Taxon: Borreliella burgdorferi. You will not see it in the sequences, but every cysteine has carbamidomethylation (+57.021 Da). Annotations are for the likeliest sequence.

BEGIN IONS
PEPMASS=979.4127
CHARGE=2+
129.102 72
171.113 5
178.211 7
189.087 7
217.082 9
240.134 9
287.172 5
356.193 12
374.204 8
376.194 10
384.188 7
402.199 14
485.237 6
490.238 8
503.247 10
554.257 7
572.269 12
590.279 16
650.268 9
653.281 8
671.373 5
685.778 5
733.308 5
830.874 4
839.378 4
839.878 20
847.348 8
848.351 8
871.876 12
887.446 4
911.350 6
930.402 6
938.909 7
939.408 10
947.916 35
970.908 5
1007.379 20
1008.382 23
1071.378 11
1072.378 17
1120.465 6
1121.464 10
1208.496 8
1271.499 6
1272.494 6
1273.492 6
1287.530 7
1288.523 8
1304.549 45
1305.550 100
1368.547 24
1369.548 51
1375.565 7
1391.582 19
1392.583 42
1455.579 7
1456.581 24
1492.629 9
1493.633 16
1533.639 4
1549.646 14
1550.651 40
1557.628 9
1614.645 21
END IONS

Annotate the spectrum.
a2: 189.09
b2: 217.08
a4: 374.20
y4: 376.19
b4-H2O: 384.19
b4: 402.20
b5-H2O: 485.24
y5: 490.24
b5: 503.25
b6-H2O: 572.27
b6: 590.28
y6: 650.27
y7-CH4SO: 733.31
y8-CH4SO: 847.35
y8-CH4SO+i: 848.35
b9: 887.45
y8: 911.35
precursor-NH3^2: 970.91
y9-CH4SO: 1007.38
y9-CH4SO+i: 1008.38
y9: 1071.38
y10-CH4SO: 1120.47
y11: 1271.50
y11+i: 1272.49
y11+2i: 1273.49
y12-CH4SO: 1304.55
y12: 1368.55
y13-CH4SO: 1391.58
y13: 1455.58
y14-CH4SO: 1492.63
y15-CH4SO: 1549.65

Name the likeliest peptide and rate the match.
1. SEKGTSPSICNM[+15.9949]CNGSGR (firm)

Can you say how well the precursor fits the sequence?
Theory gives m/z 979.4117; the error is then +1.0 ppm.